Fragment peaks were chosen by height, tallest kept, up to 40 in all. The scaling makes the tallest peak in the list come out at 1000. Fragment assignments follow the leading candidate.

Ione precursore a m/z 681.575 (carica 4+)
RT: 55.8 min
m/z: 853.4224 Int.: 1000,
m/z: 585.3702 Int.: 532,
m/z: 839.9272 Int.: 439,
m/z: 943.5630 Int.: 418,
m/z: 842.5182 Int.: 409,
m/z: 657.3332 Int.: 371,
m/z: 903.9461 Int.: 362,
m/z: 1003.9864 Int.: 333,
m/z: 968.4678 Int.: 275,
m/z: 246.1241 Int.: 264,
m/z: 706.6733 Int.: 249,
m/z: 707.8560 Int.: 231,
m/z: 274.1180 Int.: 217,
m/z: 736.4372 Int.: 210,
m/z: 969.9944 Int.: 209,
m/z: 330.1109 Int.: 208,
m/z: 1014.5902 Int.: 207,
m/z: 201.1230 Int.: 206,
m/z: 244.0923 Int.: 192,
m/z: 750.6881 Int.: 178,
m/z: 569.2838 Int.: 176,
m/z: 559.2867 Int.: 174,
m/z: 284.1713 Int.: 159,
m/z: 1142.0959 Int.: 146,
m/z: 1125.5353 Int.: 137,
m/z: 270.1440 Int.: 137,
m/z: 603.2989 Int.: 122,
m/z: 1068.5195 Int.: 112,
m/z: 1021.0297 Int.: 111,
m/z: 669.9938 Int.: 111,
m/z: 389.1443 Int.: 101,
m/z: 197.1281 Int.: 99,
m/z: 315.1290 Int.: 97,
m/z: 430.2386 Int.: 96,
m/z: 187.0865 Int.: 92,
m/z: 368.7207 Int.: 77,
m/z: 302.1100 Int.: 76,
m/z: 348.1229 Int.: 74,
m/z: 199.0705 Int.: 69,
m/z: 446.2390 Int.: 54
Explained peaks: y4 (430.2386) | y5 +E (559.2867) | y11 2+ (657.3332) | y12 2+ +T (707.8560) | y15 2+ +PGH (853.4224) | y15 3+ (569.2838) | y16 2+ +T (903.9461) | y17 2+ +E (968.4678) | y18 2+ +A (1003.9864) | y20 2+ +DQ (1125.5353) | y20 3+ (750.6881) | b2 +LS (201.1230) | b3-H2O (270.1440) | internal-DQ (244.0923) | internal-SW-CO (246.1241) | internal-SW (274.1180) | internal-DQA (315.1290) | internal-SWD (389.1443)
Candidate: LSSWDQAETPGHTPSLRWDETPGR - highly likely
Modifications: none | Calculated mass: 2722.2736 Da | Share of listed intensity explained: 52% | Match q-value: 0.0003 | Species: Mus musculus | Measured neutral mass: 2722.271 Da | Order taken from the database: L1-S2, S3-W4, D5-Q6, P10-H12, P14-D19, T21-R24

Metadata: Biological source: Mus musculus. Experimental condition: material: nuclear extract; extract: GFP-trap immunoprecipitate. Digestion protease: trypsin. Recorded with HCD fragmentation (instrument: Q Exactive HF-X).